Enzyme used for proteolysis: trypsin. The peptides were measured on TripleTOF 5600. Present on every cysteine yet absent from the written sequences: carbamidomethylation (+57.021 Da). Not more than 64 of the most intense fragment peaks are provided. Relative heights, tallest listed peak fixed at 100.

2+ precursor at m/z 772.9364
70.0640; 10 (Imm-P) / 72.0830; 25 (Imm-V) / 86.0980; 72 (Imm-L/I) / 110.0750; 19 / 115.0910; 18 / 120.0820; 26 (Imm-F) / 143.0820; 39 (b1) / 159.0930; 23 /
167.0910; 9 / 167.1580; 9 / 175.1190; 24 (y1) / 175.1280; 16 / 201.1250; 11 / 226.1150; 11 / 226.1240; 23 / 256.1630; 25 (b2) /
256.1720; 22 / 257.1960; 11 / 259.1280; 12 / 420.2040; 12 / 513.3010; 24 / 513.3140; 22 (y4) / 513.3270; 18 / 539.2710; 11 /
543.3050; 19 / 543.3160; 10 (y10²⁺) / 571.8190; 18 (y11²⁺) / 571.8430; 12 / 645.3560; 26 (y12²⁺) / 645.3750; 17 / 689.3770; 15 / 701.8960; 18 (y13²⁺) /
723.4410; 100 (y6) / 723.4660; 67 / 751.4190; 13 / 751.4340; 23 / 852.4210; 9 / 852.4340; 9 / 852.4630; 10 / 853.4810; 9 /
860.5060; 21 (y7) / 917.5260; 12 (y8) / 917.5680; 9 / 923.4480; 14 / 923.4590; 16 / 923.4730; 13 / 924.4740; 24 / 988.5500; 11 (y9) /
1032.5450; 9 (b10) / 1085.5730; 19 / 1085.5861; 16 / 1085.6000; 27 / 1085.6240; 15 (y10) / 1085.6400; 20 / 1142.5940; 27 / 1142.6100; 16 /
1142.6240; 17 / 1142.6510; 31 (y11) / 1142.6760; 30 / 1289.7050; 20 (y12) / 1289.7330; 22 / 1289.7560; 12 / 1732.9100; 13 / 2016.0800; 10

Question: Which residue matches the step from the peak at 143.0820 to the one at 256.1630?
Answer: Gap: 113.0810 | Match: leucine or isoleucine (L/I) | Residue mass: 113.0841

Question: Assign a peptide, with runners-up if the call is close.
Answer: [+43.0058]-VIFGPAGHPLPQLR (confidence 0.85)

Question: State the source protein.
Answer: Cytochrome bc1 complex Rieske iron-sulfur subunit (D3105_15425, A0A423UZA6), residues 310 to 323; the same sequence is also encoded elsewhere (other genes: 2).

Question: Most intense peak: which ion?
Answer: The peak at m/z 723.4410 belongs to y6, i.e. the last 6 residues (PLPQLR), charge 1+.

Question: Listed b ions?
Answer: b1, b2 and b10.